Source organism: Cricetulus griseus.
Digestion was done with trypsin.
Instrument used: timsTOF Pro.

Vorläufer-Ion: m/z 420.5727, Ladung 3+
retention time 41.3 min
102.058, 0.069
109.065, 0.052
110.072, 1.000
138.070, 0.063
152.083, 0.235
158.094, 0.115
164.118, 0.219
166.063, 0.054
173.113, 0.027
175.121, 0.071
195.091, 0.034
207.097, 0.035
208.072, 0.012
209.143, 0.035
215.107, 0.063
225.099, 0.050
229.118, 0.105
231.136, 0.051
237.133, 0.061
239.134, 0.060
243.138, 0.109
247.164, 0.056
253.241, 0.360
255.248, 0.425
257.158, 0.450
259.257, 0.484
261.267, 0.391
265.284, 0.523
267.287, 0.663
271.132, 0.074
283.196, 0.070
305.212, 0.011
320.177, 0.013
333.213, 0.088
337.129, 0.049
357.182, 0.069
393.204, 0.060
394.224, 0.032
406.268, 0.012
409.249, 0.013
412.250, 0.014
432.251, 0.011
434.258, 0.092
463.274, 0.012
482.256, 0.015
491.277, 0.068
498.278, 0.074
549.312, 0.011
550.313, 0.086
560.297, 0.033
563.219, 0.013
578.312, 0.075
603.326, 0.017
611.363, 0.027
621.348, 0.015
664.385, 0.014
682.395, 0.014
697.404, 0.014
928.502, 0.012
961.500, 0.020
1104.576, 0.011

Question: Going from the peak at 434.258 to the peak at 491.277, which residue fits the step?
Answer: A difference of 57.019 is observed; it matches glycine (G), residue mass 57.021.

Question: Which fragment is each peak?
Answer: 110.072 [imm. H], 158.094 [y(1)-17], 175.121 [y(1)], 257.158 [y(2)-17], 305.212 [intact tag], 394.224 [y(3)-17], 434.258 [b(1)], 491.277 [b(2)], 498.278 [y(4)], 550.313 [a(3)], 560.297 [b(3)-18], 578.312 [b(3)], 611.363 [y(5)], 664.385 [y(6)-18], 682.395 [y(6)]

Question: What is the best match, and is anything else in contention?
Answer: [TMTpro]-EGSALSHVR
Match probability: 99%
Also possible: -

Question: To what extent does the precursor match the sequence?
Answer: From the calculated m/z, 420.5724, an error of +0.7 ppm follows.

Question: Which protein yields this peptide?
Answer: LSM12 homolog (Lsm12, A0A8C2LC46), residues 155 to 163.

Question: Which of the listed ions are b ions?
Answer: b1, b2 and b3.

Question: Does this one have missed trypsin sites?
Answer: Zero missed sites.